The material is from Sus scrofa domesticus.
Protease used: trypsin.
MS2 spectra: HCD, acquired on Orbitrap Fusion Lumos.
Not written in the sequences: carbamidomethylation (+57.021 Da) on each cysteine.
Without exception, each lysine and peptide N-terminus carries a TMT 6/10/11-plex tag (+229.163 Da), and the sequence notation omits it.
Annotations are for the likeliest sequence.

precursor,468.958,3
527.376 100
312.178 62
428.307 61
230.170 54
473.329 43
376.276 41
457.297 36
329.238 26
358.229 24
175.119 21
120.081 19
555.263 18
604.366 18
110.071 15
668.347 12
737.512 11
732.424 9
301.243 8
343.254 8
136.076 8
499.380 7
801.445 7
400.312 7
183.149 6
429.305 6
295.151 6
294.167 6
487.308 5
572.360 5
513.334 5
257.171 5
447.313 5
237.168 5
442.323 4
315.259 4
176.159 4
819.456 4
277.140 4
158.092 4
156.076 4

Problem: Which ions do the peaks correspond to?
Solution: 527.376 b_3, 312.178 y_2, 428.307 b_2, 230.170 intact tag, 329.238 b_1, 175.119 y_1, 555.263 y_5, 110.071 immonium H, 668.347 y_6, 737.512 b_5, 301.243 a_1, 499.380 a_3, 400.312 a_2, 295.151 y_2-17, 294.167 y_2-18, 158.092 y_1-17

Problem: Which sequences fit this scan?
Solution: {"VVVPLLGADHR": "85%", "QVFQSLPK": "10%"}